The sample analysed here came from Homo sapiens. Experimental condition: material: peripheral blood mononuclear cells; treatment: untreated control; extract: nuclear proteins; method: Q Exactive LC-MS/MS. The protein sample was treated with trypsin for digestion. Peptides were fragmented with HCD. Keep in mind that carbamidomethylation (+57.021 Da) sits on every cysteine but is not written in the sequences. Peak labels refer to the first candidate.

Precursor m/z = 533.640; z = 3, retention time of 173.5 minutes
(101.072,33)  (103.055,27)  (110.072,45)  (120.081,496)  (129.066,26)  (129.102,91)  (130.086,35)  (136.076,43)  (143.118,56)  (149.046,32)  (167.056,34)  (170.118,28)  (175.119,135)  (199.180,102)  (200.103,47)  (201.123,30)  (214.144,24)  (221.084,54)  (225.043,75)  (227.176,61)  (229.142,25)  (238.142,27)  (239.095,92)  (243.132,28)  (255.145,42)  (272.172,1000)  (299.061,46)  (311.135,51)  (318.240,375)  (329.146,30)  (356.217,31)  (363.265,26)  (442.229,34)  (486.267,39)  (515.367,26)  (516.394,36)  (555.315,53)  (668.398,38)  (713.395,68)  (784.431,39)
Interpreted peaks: 175.119 (y1); 272.172 (y2); 486.267 (y4); 713.395 (y7); 784.431 (y8); 227.176 (b2); 356.217 (b3); 555.315 (b5); 668.398 (b6); 255.145 (y2-17); 199.180 (a2); 129.066 (internal AG); 200.103 (internal AQ); 243.132 (internal LE); 311.135 (internal EAQ-18); 329.146 (internal EAQ); 442.229 (internal LEAQ); 101.072 (Q immonium); 120.081 (F immonium)
Rank 1: LLEAQLFAGGIVDPR [0.90]
Mods: none
Intensity explained: 66%
Cleavages seen: 9 of 14
Protein's organism: Homo sapiens